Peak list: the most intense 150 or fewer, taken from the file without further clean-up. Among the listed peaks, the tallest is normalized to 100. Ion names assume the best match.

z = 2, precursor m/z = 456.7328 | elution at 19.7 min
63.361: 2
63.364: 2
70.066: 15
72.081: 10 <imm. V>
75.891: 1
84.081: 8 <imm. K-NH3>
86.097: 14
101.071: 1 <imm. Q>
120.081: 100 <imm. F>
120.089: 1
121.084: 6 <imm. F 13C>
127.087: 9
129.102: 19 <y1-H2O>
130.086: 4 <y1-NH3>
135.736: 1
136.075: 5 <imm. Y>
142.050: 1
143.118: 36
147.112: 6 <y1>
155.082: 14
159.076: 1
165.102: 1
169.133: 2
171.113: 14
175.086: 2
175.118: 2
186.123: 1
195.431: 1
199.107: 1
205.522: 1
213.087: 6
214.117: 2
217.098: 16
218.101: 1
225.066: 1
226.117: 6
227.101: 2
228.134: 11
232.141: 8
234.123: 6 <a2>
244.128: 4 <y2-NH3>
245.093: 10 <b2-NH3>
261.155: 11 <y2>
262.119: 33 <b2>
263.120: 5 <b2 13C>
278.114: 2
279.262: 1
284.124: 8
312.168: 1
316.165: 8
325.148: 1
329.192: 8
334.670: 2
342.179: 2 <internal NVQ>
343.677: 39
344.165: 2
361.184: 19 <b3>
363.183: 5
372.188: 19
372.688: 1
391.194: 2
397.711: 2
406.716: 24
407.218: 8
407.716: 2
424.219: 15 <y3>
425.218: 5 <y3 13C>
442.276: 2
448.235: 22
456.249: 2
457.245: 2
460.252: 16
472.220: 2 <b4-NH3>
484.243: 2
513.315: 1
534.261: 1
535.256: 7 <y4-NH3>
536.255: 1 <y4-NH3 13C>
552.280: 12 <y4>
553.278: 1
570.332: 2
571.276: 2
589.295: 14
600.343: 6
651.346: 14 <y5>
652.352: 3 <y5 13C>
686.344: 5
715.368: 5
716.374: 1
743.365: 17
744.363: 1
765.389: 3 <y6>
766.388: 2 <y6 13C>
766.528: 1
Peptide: FNVQYNK, high
Mods: none
Chemical formula: C42H61N11O12
Theoretical neutral mass: 911.4501 Da
Precursor error: +1.0 ppm
Bonds covered: 6 of 6
Precursor neutral mass: 911.451 Da

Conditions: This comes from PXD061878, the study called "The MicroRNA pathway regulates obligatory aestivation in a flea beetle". Organism: Psylliodes chrysocephalus. Conditions of this sample: material: whole body, adult females (pool of 4). Digestion: trypsin. Which instrument and fragmentation? Q Exactive and HCD.